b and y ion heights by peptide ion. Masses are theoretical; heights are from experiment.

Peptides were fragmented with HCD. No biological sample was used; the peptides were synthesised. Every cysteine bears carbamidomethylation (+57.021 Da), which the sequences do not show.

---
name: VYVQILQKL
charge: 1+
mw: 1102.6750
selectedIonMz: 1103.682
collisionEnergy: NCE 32
peaks:
- mz: 260.197
  intensity: 3137
  annotation: "y(2)"
- mz: 263.139
  intensity: 10000
  annotation: "b(2)"
- mz: 362.207
  intensity: 4883
  annotation: "b(3)"
- mz: 388.255
  intensity: 1138
  annotation: "y(3)"
- mz: 490.266
  intensity: 8057
  annotation: "b(4)"
- mz: 501.340
  intensity: 2451
  annotation: "y(4)"
- mz: 603.350
  intensity: 6260
  annotation: "b(5)"
- mz: 614.424
  intensity: 1106
  annotation: "y(5)"
- mz: 716.434
  intensity: 1671
  annotation: "b(6)"
- mz: 742.482
  intensity: 661
  annotation: "y(6)"
- mz: 841.551
  intensity: 623
  annotation: "y(7)"
- mz: 844.493
  intensity: 363
  annotation: "b(7)"

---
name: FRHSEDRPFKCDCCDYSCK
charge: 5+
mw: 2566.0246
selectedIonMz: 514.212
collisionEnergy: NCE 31
peaks:
- mz: 147.113
  intensity: 2896
  annotation: "y(1)"
- mz: 197.591
  intensity: 129
  annotation: "y(3)²⁺"
- mz: 221.121
  intensity: 1400
  annotation: "b(3)²⁺"
- mz: 279.123
  intensity: 449
  annotation: "y(4)²⁺"
- mz: 304.177
  intensity: 968
  annotation: "b(2)"
- mz: 307.143
  intensity: 3931
  annotation: "y(2)"
- mz: 310.151
  intensity: 244
  annotation: "b(7)³⁺"
- mz: 329.159
  intensity: 300
  annotation: "b(5)²⁺"
- mz: 386.672
  intensity: 476
  annotation: "b(6)²⁺"
- mz: 394.175
  intensity: 10000
  annotation: "y(3)"
- mz: 441.236
  intensity: 765
  annotation: "b(3)"
- mz: 464.723
  intensity: 1202
  annotation: "b(7)²⁺"
- mz: 487.567
  intensity: 765
  annotation: "b(11)³⁺"
- mz: 496.667
  intensity: 668
  annotation: "y(7)²⁺"
- mz: 525.909
  intensity: 3997
  annotation: "b(12)³⁺"
- mz: 557.239
  intensity: 7173
  annotation: "y(4)"
- mz: 579.252
  intensity: 2617
  annotation: "b(13)³⁺"
- mz: 586.783
  intensity: 2152
  annotation: "b(9)²⁺"
- mz: 632.596
  intensity: 482
  annotation: "b(14)³⁺"
- mz: 637.581
  intensity: 326
  annotation: "y(14)³⁺"
- mz: 650.831
  intensity: 1381
  annotation: "b(10)²⁺"
- mz: 657.310
  intensity: 682
  annotation: "b(5)"
- mz: 670.938
  intensity: 6011
  annotation: "b(15)³⁺"
- mz: 672.266
  intensity: 6025
  annotation: "y(5)"
- mz: 680.595
  intensity: 366
  annotation: "y(15)³⁺"
- mz: 709.606
  intensity: 417
  annotation: "y(16)³⁺"
- mz: 725.293
  intensity: 421
  annotation: "b(16)³⁺"
- mz: 730.846
  intensity: 648
  annotation: "b(11)²⁺"
- mz: 772.337
  intensity: 767
  annotation: "b(6)"
- mz: 788.360
  intensity: 1355
  annotation: "b(12)²⁺"
- mz: 832.296
  intensity: 1083
  annotation: "y(6)"
- mz: 868.375
  intensity: 282
  annotation: "b(13)²⁺"
- mz: 992.327
  intensity: 422
  annotation: "y(7)"

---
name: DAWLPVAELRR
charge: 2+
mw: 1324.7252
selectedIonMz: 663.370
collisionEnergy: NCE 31
peaks:
- mz: 175.119
  intensity: 3652
  annotation: "y(1)"
- mz: 187.071
  intensity: 694
  annotation: "b(2)"
- mz: 373.151
  intensity: 7510
  annotation: "b(3)"
- mz: 420.756
  intensity: 5801
  annotation: "y(7)²⁺"
- mz: 444.304
  intensity: 1008
  annotation: "y(3)"
- mz: 477.298
  intensity: 1740
  annotation: "y(8)²⁺"
- mz: 486.235
  intensity: 974
  annotation: "b(4)"
- mz: 570.338
  intensity: 1394
  annotation: "y(9)²⁺"
- mz: 605.856
  intensity: 10000
  annotation: "y(10)²⁺"
- mz: 840.505
  intensity: 6240
  annotation: "y(7)"
- mz: 1151.621
  intensity: 700
  annotation: "b(10)"

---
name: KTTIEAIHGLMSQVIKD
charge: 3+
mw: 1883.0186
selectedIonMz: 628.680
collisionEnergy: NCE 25
peaks:
- mz: 134.045
  intensity: 1670
  annotation: "y(1)"
- mz: 230.150
  intensity: 897
  annotation: "b(2)"
- mz: 262.140
  intensity: 4036
  annotation: "y(2)"
- mz: 375.224
  intensity: 1468
  annotation: "y(3)"
- mz: 447.756
  intensity: 3032
  annotation: "b(8)²⁺"
- mz: 476.267
  intensity: 2154
  annotation: "b(9)²⁺"
- mz: 532.809
  intensity: 1230
  annotation: "b(10)²⁺"
- mz: 564.298
  intensity: 2151
  annotation: "y(10)²⁺"
- mz: 598.329
  intensity: 981
  annotation: "b(11)²⁺"
- mz: 602.351
  intensity: 424
  annotation: "y(5)"
- mz: 641.845
  intensity: 659
  annotation: "b(12)²⁺"
- mz: 656.358
  intensity: 1066
  annotation: "y(12)²⁺"
- mz: 689.383
  intensity: 957
  annotation: "y(6)"
- mz: 705.874
  intensity: 3437
  annotation: "b(13)²⁺"
- mz: 720.879
  intensity: 719
  annotation: "y(13)²⁺"
- mz: 755.408
  intensity: 8003
  annotation: "b(14)²⁺"
- mz: 757.445
  intensity: 1324
  annotation: "b(7)"
- mz: 777.421
  intensity: 831
  annotation: "y(14)²⁺"
- mz: 811.950
  intensity: 7671
  annotation: "b(15)²⁺"
- mz: 820.423
  intensity: 1605
  annotation: "y(7)"
- mz: 827.945
  intensity: 3657
  annotation: "y(15)²⁺"
- mz: 878.469
  intensity: 10000
  annotation: "y(16)²⁺"
- mz: 933.507
  intensity: 483
  annotation: "y(8)"
- mz: 990.529
  intensity: 1645
  annotation: "y(9)"

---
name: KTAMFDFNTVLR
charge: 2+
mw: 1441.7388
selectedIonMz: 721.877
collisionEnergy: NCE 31
peaks:
- mz: 175.119
  intensity: 2276
  annotation: "y(1)"
- mz: 230.150
  intensity: 2051
  annotation: "b(2)"
- mz: 288.203
  intensity: 587
  annotation: "y(2)"
- mz: 301.187
  intensity: 965
  annotation: "b(3)"
- mz: 387.271
  intensity: 538
  annotation: "y(3)"
- mz: 432.228
  intensity: 1292
  annotation: "b(4)"
- mz: 488.319
  intensity: 642
  annotation: "y(4)"
- mz: 528.745
  intensity: 87
  annotation: "b(9)²⁺"
- mz: 571.787
  intensity: 121
  annotation: "y(9)²⁺"
- mz: 579.296
  intensity: 776
  annotation: "b(5)"
- mz: 602.362
  intensity: 1209
  annotation: "y(5)"
- mz: 657.829
  intensity: 103
  annotation: "y(11)²⁺"
- mz: 694.323
  intensity: 1452
  annotation: "b(6)"
- mz: 749.430
  intensity: 6048
  annotation: "y(6)"
- mz: 841.391
  intensity: 262
  annotation: "b(7)"
- mz: 864.457
  intensity: 6146
  annotation: "y(7)"
- mz: 955.434
  intensity: 191
  annotation: "b(8)"
- mz: 1011.526
  intensity: 8681
  annotation: "y(8)"
- mz: 1142.566
  intensity: 4977
  annotation: "y(9)"
- mz: 1155.550
  intensity: 253
  annotation: "b(10)"
- mz: 1213.603
  intensity: 10000
  annotation: "y(10)"
- mz: 1268.634
  intensity: 242
  annotation: "b(11)"
- mz: 1314.651
  intensity: 8120
  annotation: "y(11)"